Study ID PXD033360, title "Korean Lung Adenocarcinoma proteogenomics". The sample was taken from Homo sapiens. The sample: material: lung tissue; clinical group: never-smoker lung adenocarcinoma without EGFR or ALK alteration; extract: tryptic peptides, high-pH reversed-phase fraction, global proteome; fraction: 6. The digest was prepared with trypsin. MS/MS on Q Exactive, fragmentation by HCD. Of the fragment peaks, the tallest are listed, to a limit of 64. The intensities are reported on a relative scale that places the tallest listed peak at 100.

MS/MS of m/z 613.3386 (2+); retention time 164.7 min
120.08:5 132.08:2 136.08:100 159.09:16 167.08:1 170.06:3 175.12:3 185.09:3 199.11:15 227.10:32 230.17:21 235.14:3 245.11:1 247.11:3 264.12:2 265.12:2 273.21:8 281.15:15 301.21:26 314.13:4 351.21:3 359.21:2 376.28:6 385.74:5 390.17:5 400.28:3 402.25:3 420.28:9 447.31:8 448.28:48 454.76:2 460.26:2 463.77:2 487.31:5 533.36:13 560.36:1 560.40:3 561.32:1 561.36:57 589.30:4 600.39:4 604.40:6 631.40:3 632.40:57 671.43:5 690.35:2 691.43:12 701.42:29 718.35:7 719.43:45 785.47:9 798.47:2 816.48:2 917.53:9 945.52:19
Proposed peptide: [+229.1629]-AFLASPEYV
Confidence in the match: firm, 99%
Chemical formula: C56[13C]4H89N10[15N]O16; Precursor mass error: +2.7 ppm; Matched intensity: 83%; Backbone bonds with an ion: 7 of 8; Protein: Glutathione S-transferase P (GSTP1, P09211); Termini: one end was not made by the enzyme; Order not fixed by the main ion series: Y8-V9
Ion assignments: 136.08 = Imm-Y, 561.36 = b3, 632.40 = b4, 448.28 = b2, 719.43 = b5, 227.10 = internal PE, 701.42 = b5-H2O, 301.21 = b1, 230.17 = intact tag, 945.52 = b7, 281.15 = y2, 199.11 = internal PE-CO, 533.36 = a3, 691.43 = a5, 917.53 = a7, 420.28 = a2, 273.21 = a1, 604.40 = a4, 390.17 = internal PEY, 120.08 = Imm-F, 314.13 = internal SPE, 185.09 = internal SP, 798.47 = b6-H2O, 816.48 = b6, 167.08 = internal SP-H2O